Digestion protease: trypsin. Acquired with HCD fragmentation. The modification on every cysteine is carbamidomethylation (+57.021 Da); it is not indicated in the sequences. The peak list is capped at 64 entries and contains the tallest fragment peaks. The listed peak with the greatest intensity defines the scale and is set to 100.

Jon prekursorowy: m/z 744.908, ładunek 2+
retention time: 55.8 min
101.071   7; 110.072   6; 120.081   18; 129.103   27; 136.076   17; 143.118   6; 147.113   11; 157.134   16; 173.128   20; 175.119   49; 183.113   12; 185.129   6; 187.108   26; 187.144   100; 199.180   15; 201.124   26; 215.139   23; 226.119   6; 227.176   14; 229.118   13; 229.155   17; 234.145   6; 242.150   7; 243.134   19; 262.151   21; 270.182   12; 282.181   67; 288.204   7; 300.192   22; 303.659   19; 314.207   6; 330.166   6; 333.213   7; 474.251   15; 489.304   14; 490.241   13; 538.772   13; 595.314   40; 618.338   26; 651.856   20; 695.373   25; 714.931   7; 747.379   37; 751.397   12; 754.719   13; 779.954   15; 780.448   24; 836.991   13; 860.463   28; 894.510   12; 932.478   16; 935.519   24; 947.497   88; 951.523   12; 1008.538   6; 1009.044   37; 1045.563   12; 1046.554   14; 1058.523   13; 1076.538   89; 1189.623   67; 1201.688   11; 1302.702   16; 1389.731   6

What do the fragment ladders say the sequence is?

A precursor at m/z 744.908 with charge 2+ means a neutral mass of 1487.801 Da.

For the y series, read from the C-terminus and start from water plus a proton (19.018):
y1 175.119: +156.101 = R
y3 490.241: +315.122 = a gap that fits E + W (order open)
y4 618.338: +128.097 = K
y5 747.379: +129.041 = E
y6 860.463: +113.084 = L/I
y7 947.497: +87.034 = S
y8 1076.538: +129.041 = E
y9 1189.623: +113.085 = L/I
y10 1302.702: +113.079 = L/I
y11 1389.731: +87.029 = S
From the last y ion up to MH+: 99.08 = V

b series read N-terminus first; origin at a proton (1.007):
b2 187.108: +186.101 = a gap that fits S + V (order open)
b3 300.192: +113.084 = L/I

These singly charged ions give only part of the sequence: VSLLESLEK[315.122]R. Read L as L or I.

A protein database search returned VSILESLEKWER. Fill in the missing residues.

WE accounts for the 315.122 gap (calc. 315.122).
The peptide's calculated mass is 1487.798 Da.

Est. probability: 99%
Ions assigned: y8 = 1076.54 | y7 = 947.50 | y9 = 1189.62 | b3-H2O = 282.18 | y1 = 175.12 | y9++ = 595.31 | y5 = 747.38 | y6 = 860.46 | internal SI = 201.12 | y4 = 618.34 | b2 = 187.11 | y11++ = 695.37 | internal LE-CO = 215.14 | b3 = 300.19 | y10++ = 651.86 | internal SI-CO = 173.13 | internal LE = 243.13 | y10 = 1302.70 | internal IL-CO = 199.18 | y7++ = 474.25 | internal IL = 227.18 | y8-H2O = 1058.52 | y3 = 490.24 | y8++ = 538.77 | internal SI-H2O = 183.11 | y11 = 1389.73 | internal SIL = 314.21 | internal LES = 330.17